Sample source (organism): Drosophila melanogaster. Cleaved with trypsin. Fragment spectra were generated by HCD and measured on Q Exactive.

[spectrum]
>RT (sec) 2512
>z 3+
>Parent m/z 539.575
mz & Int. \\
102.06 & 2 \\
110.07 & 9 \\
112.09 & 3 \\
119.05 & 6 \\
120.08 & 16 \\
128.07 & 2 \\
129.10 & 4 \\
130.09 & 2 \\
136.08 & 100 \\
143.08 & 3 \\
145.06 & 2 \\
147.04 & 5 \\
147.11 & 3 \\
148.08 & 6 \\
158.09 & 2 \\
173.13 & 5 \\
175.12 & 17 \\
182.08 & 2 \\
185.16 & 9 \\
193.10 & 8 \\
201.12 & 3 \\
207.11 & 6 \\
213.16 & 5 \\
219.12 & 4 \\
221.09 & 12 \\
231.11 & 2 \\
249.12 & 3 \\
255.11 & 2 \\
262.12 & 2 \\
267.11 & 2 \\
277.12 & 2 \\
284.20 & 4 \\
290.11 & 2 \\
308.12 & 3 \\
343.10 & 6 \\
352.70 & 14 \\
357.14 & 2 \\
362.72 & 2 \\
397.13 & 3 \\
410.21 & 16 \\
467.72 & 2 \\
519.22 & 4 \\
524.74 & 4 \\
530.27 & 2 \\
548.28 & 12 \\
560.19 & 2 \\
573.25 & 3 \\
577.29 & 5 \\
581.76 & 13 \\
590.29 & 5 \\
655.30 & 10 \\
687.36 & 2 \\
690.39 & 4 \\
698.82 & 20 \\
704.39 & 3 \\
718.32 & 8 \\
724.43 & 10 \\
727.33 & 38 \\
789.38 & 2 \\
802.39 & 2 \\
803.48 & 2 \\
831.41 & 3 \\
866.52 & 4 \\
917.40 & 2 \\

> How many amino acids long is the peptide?
13 residues long.

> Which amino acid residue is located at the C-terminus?
The residue is arginine (R).

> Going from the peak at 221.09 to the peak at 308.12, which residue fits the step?
The peaks are 87.03 apart, matching serine (S) with residue mass 87.03.

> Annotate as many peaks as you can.
102.06 is imm. E; 112.09 is imm. R-NH3; 120.08 is imm. F; 136.08 is imm. Y; 145.06 is internal-GS; 158.09 is y(1)-NH3; 175.12 is y(1); 193.10 is a(2); 221.09 is b(2); 249.12 is internal-FE-CO; 262.12 is internal-FN; 277.12 is internal-FE; 290.11 is b(3)-H2O; 308.12 is b(3); 352.70 is y(5)^2+; 410.21 is y(6)^2+; 467.72 is y(7)^2+; 524.74 is y(8)^2+; 530.27 is y(4)-H2O; 548.28 is y(4); 573.25 is y(9)-NH3^2+; 581.76 is y(9)^2+; 655.30 is y(10)^2+; 687.36 is y(5)-NH3; 698.82 is y(11)^2+; 718.32 is y(12)-H2O^2+; 727.33 is y(12)^2+; 802.39 is y(6)-NH3; 917.40 is y(7)-NH3

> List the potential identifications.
{"YGSFNNDDRPFER": "99%"}

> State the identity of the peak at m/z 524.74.
The peak at m/z 524.74 is assigned to y(8)^2+, which represents the last 8 residues (NDDRPFER), charge 2+.

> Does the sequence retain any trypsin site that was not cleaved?
Count: 0.